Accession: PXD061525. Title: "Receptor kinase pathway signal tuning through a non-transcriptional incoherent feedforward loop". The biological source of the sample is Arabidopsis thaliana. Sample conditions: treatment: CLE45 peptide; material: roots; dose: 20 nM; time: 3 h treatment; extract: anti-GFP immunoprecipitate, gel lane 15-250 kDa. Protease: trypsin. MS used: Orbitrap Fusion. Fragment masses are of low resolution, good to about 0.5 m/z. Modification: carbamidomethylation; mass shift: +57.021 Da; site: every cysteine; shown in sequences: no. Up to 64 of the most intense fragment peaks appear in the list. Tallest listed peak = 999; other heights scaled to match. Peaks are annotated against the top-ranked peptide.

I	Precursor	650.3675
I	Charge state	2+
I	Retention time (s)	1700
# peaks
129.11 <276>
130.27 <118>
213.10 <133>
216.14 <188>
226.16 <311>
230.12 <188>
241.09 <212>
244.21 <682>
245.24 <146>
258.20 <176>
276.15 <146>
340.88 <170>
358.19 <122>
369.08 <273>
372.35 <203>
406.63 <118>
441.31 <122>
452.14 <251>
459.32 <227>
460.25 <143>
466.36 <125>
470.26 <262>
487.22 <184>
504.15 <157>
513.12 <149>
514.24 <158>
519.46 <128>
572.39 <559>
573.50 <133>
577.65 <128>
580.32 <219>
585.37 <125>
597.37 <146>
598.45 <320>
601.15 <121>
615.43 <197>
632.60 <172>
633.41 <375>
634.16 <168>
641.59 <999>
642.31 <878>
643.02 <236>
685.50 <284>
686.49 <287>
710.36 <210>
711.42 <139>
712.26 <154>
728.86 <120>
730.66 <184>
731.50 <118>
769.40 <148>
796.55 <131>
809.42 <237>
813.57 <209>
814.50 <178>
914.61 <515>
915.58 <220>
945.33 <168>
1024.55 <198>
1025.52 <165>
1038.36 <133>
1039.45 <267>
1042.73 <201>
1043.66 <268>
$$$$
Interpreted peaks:
mz,ion
244.21,y(2)
372.35,y(3)
459.32,y(4)
572.39,y(5)
685.50,y(6)
813.57,y(7)
914.61,y(8)
1042.73,y(9)
258.20,b(2)
487.22,b(4)
615.43,b(5)
129.11,y(1)-H2O
226.16,y(2)-H2O
441.31,y(4)-H2O
796.55,y(7)-NH3
241.09,b(2)-NH3
369.08,b(3)-NH3
470.26,b(4)-NH3
597.37,b(5)-H2O
710.36,b(6)-H2O
230.12,a(2)
358.19,a(3)
641.59,precursor-H2O^2+
642.31,precursor-NH3^2+
573.50,y(5) M+1
915.58,y(8) M+1
Possible identities:
1) QEQTQILSKPK | firm
Modifications: none
Elemental formula: C56H98N16O19
Error: +0.8 ppm
Intensity explained: 54%
Backbone bonds with an ion: 8 of 10
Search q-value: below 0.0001
Protein match: Pentatricopeptide repeat-containing protein At5g46580, chloroplastic (At5g46580, Q9LS25)
Measured neutral mass: 1298.720 Da